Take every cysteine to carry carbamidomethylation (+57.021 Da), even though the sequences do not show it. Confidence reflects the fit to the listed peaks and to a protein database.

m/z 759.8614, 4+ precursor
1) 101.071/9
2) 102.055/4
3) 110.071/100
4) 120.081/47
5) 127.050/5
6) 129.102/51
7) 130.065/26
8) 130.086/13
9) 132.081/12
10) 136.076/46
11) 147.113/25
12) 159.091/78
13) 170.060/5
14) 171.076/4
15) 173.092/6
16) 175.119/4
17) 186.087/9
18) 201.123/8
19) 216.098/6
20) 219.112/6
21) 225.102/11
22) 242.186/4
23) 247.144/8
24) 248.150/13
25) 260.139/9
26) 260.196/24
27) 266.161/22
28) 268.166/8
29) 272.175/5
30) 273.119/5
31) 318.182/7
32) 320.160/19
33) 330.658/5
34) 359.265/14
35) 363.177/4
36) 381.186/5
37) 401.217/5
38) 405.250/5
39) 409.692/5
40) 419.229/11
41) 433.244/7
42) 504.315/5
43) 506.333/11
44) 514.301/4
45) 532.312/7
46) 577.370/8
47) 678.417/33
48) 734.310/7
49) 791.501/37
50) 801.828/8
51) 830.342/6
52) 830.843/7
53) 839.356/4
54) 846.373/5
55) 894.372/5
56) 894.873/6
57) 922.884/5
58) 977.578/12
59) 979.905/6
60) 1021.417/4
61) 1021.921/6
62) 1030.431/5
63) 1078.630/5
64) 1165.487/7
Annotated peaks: imm(H) (110.071) | imm(W) (159.091) | y1-H2O (129.102) | imm(F) (120.081) | imm(Y) (136.076) | y7 (791.501) | y6 (678.417) | y1 (147.113) | y2 (260.196) | b2 (266.161) | TAF internal (320.160) | y3 (359.265) | y1-NH3 (130.086) | b2-H2O (248.150) | y8 (977.578) | TAFV internal (419.229) | y4 (506.333) | imm(Q) (101.071) | GQ internal (186.087) | b15 2+ (801.828) | FV internal (247.144) | y5 (577.370) | LTAF internal (433.244) | AFV internal (318.182) | b11 (1165.487) | b16 2+ M+1 (830.843) | b19 2+ (979.905) | b17 2+ M+1 (894.873) | b20-NH3 2+ (1021.921) | AF internal (219.112) | b16 2+ (830.342) | TA internal (173.092) | NT internal (216.098) | b3 (381.186) | b18 2+ (922.884) | TWL internal (401.217) | b17 2+ (894.372) | GNT internal (273.119) | b20 2+ (1030.431) | b8 (846.373) | y9 (1078.630) | y2-H2O (242.186) | b20-H2O 2+ (1021.417) | b3-H2O (363.177)
Matches:
1. HKDGSYSAFGDHN(deam)GQGQGNTWLTAFVLK | 90%
Mods: deamidation on N13
Mass error: +0.1 ppm
Bond coverage: 17 of 27
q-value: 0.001
Neutral mass: 3035.416 Da
Order taken from the database: H1-K2, G4-A8, F9-D11, H12-Q15

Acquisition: Origin (species): Rattus norvegicus. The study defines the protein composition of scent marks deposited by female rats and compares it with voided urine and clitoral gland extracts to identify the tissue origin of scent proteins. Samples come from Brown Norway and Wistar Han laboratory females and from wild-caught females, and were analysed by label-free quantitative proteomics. Recorded for this sample: method: nanoLC-MS/MS, data-dependent acquisition, label-free. The digest was prepared with trypsin.